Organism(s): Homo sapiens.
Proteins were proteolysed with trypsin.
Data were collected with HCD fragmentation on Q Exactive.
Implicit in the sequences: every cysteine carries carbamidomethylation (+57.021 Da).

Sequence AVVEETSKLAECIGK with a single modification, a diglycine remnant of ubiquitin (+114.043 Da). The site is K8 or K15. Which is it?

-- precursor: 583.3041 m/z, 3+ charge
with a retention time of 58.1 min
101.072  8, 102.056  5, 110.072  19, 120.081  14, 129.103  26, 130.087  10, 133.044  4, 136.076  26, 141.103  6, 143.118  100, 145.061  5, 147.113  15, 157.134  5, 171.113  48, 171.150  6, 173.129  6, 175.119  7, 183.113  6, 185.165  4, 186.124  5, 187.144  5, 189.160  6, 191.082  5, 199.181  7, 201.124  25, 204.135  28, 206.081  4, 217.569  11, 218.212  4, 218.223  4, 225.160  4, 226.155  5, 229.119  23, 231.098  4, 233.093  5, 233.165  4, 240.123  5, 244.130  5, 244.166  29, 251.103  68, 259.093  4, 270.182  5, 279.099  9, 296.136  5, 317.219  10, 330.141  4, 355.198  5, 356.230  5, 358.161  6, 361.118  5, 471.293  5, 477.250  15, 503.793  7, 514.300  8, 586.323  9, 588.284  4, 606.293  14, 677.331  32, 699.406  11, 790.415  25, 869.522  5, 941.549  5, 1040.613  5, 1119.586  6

The peptide is AVVEETSK(gg)LAECIGK, with the modification on K8. Judged by y2 at 204.135, y6 at 677.331 and y7 at 790.415, the fit is to K8 and not to K15.

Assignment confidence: 99%
Identified fragments: y1 = 147.11 | y2 = 204.14 | y3 = 317.22 | y4 = 477.25 | y5 = 606.29 | y6 = 677.33 | y7 = 790.42 | y9 = 1119.59 | b2 = 171.11 | b3 = 270.18 | y1-H2O = 129.10 | y1-NH3 = 130.09 | y2-H2O = 186.12 | y5-H2O = 588.28 | a2 = 143.12 | internal VEE = 358.16 | internal AEC = 361.12 | internal SK(gg)LA = 514.30 | immonium E = 102.06 | immonium C(cam) = 133.04